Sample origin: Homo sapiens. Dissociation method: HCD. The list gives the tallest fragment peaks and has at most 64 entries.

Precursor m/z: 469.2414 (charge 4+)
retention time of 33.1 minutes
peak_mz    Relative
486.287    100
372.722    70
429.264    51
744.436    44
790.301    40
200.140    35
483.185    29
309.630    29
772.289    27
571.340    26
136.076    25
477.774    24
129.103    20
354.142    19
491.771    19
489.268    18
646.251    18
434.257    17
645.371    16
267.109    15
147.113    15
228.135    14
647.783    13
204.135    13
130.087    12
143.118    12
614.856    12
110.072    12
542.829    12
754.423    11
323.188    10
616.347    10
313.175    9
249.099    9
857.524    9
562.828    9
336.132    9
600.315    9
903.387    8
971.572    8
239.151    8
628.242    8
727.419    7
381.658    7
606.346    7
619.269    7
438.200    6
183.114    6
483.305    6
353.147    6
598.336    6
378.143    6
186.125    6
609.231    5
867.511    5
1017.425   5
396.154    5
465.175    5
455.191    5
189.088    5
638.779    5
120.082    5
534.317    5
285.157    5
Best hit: SEHEYSGLNIVRPSTGK
Estimated probability: 0.99
Close rivals: n/a
Molecular formula: C80H128N24O28
Monoisotopic mass: 1872.9330 Da
Mass error: +1.9 ppm
Intensity explained: 80%
From protein: UBX domain-containing protein 2B (UBXN2B, Q14CS0)
Position in protein: 67-83
Species: Homo sapiens
Order not fixed by the main ion series: S1-H3, P13-T15
Identified fragments:
| m/z | ion |
|---|---|
| 486.287 | y9^2 |
| 372.722 | y7^2 |
| 429.264 | y8^2 |
| 744.436 | y7 |
| 790.301 | b7 |
| 200.140 | int. LN-CO |
| 483.185 | b4 |
| 772.289 | b7-H2O |
| 571.340 | y11^2 |
| 136.076 | imm. Y |
| 477.774 | y9-NH3^2 |
| 129.103 | y1-H2O |
| 354.142 | b3 |
| 489.268 | y5 |
| 646.251 | b5 |
| 645.371 | y6 |
| 267.109 | int. EH |
| 147.113 | y1 |
| 228.135 | int. LN |
| 204.135 | y2 |
| 130.087 | y1-NH3 |
| 614.856 | y12^2 |
| 110.072 | imm. H |
| 542.829 | y10^2 |
| 323.188 | y6^2 |
| 249.099 | int. EH-H2O |
| 857.524 | y8 |
| 562.828 | y11-NH3^2 |
| 336.132 | b3-H2O |
| 903.387 | b8 |
| 971.572 | y9 |
| 628.242 | b5-H2O |
| 727.419 | y7-NH3 |
| 606.346 | y12-NH3^2 |
| 483.305 | int. NIVR |
| 378.143 | int. EHE-H2O |
| 186.125 | y2-H2O |
| 1017.425 | b9 |
| 396.154 | int. EHE |
| 465.175 | b4-H2O |
| 455.191 | a4 |
| 189.088 | a2 |
| 534.317 | y10-NH3^2 |
| 285.157 | int. GLN |